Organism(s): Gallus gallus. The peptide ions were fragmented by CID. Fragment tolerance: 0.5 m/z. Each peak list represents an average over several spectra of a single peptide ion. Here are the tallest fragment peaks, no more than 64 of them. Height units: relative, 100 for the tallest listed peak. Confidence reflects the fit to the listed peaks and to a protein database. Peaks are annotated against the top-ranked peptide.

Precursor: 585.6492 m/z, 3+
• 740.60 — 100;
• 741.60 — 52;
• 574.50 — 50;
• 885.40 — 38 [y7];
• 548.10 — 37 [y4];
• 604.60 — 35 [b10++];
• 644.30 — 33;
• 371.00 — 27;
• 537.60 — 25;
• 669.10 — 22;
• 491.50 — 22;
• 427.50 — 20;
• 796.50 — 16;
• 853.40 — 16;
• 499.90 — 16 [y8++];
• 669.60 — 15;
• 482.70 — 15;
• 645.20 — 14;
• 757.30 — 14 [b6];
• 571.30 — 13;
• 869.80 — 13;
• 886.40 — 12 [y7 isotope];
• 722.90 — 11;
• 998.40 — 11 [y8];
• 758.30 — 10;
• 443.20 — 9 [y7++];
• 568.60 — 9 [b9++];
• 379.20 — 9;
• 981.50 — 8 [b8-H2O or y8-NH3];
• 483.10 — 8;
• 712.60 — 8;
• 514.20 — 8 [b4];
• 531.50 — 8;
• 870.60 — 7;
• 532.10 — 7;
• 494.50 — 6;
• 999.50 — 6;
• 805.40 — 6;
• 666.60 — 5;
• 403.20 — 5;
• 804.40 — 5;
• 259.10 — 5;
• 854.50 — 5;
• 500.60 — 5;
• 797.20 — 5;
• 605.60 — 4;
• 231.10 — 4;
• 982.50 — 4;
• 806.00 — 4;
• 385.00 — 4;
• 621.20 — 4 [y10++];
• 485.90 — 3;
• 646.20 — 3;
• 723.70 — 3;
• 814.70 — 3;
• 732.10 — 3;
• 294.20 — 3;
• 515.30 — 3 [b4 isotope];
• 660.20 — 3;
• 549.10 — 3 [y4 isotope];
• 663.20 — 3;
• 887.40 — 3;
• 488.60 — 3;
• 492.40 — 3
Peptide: RQTQKDLEHAM[+15.9949]LLR
Est. probability: 90%
Mods: oxidation on M11; Molecular formula: C73H127N25O23S; Theoretical neutral mass: 1753.9257 Da